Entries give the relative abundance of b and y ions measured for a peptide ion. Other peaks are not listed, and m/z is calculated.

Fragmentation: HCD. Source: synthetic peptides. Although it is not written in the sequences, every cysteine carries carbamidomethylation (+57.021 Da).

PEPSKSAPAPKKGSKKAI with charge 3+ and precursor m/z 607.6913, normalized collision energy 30
132.102 [2] [y1+]
203.139 [5] [y2+]
227.103 [49] [b2+]
331.234 [5] [y3+]
478.816 [8] [y9++]
562.861 [2] [y11++]
598.380 [2] [y12++]
603.382 [5] [y6+]
609.846 [3] [b12++]
641.896 [12] [y13++]
705.943 [8] [y14++]
731.477 [5] [y7+]
745.920 [2] [b15++]
749.459 [9] [y15++]
797.986 [100] [y16++]
809.967 [4] [b16++]
859.572 [2] [y8+]
862.507 [3] [y17++]
956.625 [3] [y9+]
1124.715 [7] [y11+]
1282.784 [2] [y13+]

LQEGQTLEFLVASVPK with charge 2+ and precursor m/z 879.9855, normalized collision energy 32
147.113 [6] [y1+]
242.150 [86] [b2+]
244.166 [100] [y2+]
343.234 [10] [y3+]
371.193 [18] [b3+]
428.214 [7] [b4+]
430.266 [15] [y4+]
501.303 [31] [y5+]
556.273 [5] [b5+]
600.372 [18] [y6+]
713.456 [12] [y7+]
860.524 [19] [y8+]
899.447 [3] [b8+]
989.567 [27] [y9+]
1046.515 [5] [b9+]
1102.651 [19] [y10+]
1159.599 [4] [b10+]
1203.698 [24] [y11+]
1331.757 [7] [y12+]
1388.778 [18] [y13+]
1517.821 [22] [y14+]

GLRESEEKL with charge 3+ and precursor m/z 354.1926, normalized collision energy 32
132.102 [42] [y1+]
164.111 [12] [b3++]
171.113 [25] [b2+]
260.197 [100] [y2+]
272.148 [4] [b5++]
327.214 [77] [b3+]
389.239 [35] [y3+]
445.733 [35] [y7++]
456.257 [29] [b4+]
465.238 [4] [b8++]
518.282 [13] [y4+]
543.289 [37] [b5+]
605.314 [10] [y5+]
672.331 [17] [b6+]
801.374 [8] [b7+]

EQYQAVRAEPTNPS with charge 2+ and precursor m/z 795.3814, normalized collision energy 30
203.103 [100] [y2+]
258.108 [14] [b2+]
317.146 [12] [y3+]
515.246 [14] [y5+]
871.427 [6] [y8+]
946.474 [5] [b8+]
970.495 [7] [y9+]
1041.532 [8] [y10+]
1075.517 [32] [b9+]
1169.591 [6] [y11+]
1273.617 [10] [b11+]
1332.654 [6] [y12+]
1387.660 [36] [b12+]

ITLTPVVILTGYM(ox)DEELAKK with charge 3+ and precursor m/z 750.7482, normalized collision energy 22
147.113 [1] [y1+]
215.139 [60] [b2+]
275.208 [1] [y2+]
328.223 [3] [b3+]
429.271 [30] [b4+]
650.808 [2] [y11++]
717.414 [2] [y6+]
763.892 [2] [y13++]
813.426 [3] [y14++]
862.961 [3] [y15++]
911.487 [100] [y16++]
962.011 [44] [y17++]
1018.553 [88] [y18++]
1069.077 [41] [y19++]
1199.561 [2] [y10+]
1300.609 [2] [y11+]
1413.693 [2] [y12+]

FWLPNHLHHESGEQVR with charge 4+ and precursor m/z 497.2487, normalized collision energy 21
334.155 [22] [b2+]
437.884 [4] [b10+++]
471.225 [4] [y8++]
513.919 [37] [y13+++]
539.755 [4] [y9++]
551.613 [100] [y14+++]
596.297 [4] [y10++]
613.640 [24] [y15+++]
675.342 [6] [y6+]
770.374 [9] [y13++]

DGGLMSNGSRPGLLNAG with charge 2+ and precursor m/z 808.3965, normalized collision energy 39
147.076 [5] [y2+]
173.056 [24] [b2+]
230.077 [100] [b3+]
261.119 [4] [y3+]
343.161 [20] [b4+]
374.203 [3] [y4+]
641.362 [12] [y7+]
797.463 [6] [y8+]
884.495 [5] [y9+]
941.516 [15] [y10+]
975.431 [4] [b10+]
1055.559 [17] [y11+]
1142.591 [39] [y12+]
1242.590 [3] [b13+]
1273.632 [20] [y13+]

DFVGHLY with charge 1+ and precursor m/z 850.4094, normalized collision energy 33
263.103 [18] [b2+]
295.165 [8] [y2+]
362.171 [4] [b3+]
419.193 [5] [b4+]
432.224 [27] [y3+]
489.246 [23] [y4+]
556.251 [100] [b5+]
588.314 [9] [y5+]
669.336 [47] [b6+]
735.382 [5] [y6+]

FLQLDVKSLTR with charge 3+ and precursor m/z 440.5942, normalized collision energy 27
175.119 [4] [y1+]
261.160 [19] [b2+]
276.167 [4] [y2+]
302.692 [9] [y5++]
352.227 [40] [y6++]
389.218 [4] [b3+]
389.251 [3] [y3+]
409.740 [10] [y7++]
466.282 [38] [y8++]
476.283 [50] [y4+]
522.808 [12] [b9++]
530.311 [100] [y9++]
586.854 [69] [y10++]
604.378 [22] [y5+]
617.329 [3] [b5+]
703.446 [9] [y6+]
818.473 [18] [y7+]
931.557 [9] [y8+]

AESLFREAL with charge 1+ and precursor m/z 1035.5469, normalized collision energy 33
201.087 [17] [b2+]
288.119 [52] [b3+]
332.182 [3] [y3+]
401.203 [23] [b4+]
488.283 [16] [y4+]
548.271 [9] [b5+]
635.351 [12] [y5+]
704.373 [47] [b6+]
748.435 [9] [y6+]
833.415 [25] [b7+]
835.467 [100] [y7+]
904.452 [20] [b8+]

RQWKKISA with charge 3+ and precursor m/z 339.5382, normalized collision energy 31
177.087 [50] [y2+]
285.167 [83] [b2+]
364.222 [55] [b5++]
418.266 [16] [y4+]
420.764 [29] [b6++]
471.246 [55] [b3+]
599.341 [100] [b4+]
727.436 [40] [b5+]